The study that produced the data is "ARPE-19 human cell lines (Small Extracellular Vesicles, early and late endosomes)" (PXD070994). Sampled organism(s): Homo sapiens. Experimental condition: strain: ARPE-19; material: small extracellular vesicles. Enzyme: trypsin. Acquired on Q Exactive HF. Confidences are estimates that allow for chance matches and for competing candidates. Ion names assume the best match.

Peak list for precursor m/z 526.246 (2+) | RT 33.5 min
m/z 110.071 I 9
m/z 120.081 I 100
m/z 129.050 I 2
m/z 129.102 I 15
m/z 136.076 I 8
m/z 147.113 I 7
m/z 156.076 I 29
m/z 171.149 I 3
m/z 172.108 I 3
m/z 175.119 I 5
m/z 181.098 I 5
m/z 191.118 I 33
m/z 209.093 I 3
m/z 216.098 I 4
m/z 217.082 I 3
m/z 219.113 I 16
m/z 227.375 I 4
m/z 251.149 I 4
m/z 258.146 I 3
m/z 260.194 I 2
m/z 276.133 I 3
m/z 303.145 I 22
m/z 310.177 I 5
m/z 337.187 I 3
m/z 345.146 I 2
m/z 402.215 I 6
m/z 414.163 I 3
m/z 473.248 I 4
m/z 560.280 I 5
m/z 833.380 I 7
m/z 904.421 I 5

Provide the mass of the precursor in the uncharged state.
Neutral mass: 1050.477 Da; formula: (m/z − 1.00728) × 2.

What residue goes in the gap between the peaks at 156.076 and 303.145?
The observed gap, 147.069, agrees with the residue mass of phenylalanine (F), 147.068.

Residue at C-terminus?
Histidine (H)

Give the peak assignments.
156.08,y(1) +H
303.15,y(2) +F
402.22,y(3) +V
473.25,y(4) +A
560.28,y(5) +S
833.38,y(8) +GSE
904.42,y(9) +A
219.11,b(2) +FA
276.13,b(3) +G
191.12,a(2)
216.10,internal-AGS
217.08,internal-SE
258.15,internal-SAV
110.07,immonium H
120.08,immonium F

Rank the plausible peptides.
FAGSESAVFH, probability 99%

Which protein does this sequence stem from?
Integrin alpha-3 (ITGA3, P26006), residues 531 to 540.